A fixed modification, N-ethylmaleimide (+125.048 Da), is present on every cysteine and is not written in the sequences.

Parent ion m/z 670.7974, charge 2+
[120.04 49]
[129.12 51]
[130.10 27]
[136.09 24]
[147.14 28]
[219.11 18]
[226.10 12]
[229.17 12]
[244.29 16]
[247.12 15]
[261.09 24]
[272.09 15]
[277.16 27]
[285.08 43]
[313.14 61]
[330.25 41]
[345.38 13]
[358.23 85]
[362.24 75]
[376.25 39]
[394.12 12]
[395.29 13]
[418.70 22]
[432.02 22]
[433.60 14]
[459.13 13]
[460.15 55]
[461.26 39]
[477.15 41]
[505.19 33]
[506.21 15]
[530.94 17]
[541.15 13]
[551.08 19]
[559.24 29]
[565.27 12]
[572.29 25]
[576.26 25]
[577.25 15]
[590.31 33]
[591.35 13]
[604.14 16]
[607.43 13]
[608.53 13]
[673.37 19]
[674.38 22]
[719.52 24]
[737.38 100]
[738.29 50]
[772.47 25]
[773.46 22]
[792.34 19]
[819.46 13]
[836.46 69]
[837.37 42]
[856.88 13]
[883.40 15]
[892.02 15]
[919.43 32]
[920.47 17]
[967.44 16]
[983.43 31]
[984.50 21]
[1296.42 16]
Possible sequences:
1. CEFVM[Oxidation]EVTNK (confident, 99%)
Mods: oxidation on M5 | Calculated monoisotopic mass: 1339.5788 Da | Matched intensity: 51% | Precursor neutral mass: 1339.580 Da
Matched peaks: y1 at 147.14; y2 at 261.09; y3 at 362.24; y5 at 590.31; y6 at 737.38; y7 at 836.46; y7(2+) at 418.70; y8 at 983.43; b2 at 358.23; b3 at 505.19; b4 at 604.14; y1-H2O at 129.12; y5-H2O at 572.29; y7-NH3 at 819.46; a2 at 330.25; a3 at 477.15; a4 at 576.26; imm. F at 120.04; b3 M+1 at 506.21; y5 M+1 at 591.35; y6 M+1 at 738.29; y7 M+1 at 837.37; y8 M+1 at 984.50

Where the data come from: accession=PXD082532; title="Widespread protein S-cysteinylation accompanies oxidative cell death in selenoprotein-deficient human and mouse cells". The study covers Homo sapiens and Mus musculus. Sample conditions: extract: in-gel tryptic digest. Protease: trypsin. For these measurements the instrument was Orbitrap Fusion Lumos and fragmentation was done by HCD. Fragment tolerance: 0.5 m/z.